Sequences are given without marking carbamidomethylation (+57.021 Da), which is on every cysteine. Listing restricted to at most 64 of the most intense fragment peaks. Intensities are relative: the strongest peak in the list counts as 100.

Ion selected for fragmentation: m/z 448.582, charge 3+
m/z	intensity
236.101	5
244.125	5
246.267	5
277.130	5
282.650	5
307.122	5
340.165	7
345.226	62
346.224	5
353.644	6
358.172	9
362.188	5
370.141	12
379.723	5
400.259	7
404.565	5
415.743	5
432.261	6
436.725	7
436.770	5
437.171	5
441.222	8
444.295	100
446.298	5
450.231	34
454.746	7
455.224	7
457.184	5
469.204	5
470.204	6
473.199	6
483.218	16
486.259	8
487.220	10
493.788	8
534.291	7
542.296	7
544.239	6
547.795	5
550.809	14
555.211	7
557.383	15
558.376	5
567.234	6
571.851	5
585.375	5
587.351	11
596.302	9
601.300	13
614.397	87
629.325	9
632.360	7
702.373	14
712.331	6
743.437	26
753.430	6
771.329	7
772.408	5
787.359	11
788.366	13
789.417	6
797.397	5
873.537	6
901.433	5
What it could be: {"DKNDKEGIVLGR": 0.50, "DKNDKEGIVIGR": 0.50}
Neutral mass: 1342.724 Da
Ions assigned (top candidate): 444.295 = y4+ | 614.397 = y6+ | 345.226 = y3+ | 743.437 = y7+ | 557.383 = y5+ | 550.809 = y10++ | 601.300 = b5+ | 787.359 = b7+ | 358.172 = b3+ | 493.788 = y9++ | 542.296 = y10-NH3++ | 340.165 = b3-H2O+ | 712.331 = b6-H2O+ | 473.199 = b4+ | 244.125 = b2+ | 547.795 = b10-H2O++

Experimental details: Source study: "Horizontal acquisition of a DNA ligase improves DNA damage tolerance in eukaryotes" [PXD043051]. The biological source of the sample is Adineta vaga. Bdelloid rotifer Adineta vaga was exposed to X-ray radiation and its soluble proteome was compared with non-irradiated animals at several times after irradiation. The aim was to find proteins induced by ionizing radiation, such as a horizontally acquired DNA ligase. The sample: material: whole animal soluble protein extract. Digestion enzyme: trypsin. Acquired on timsTOF Pro.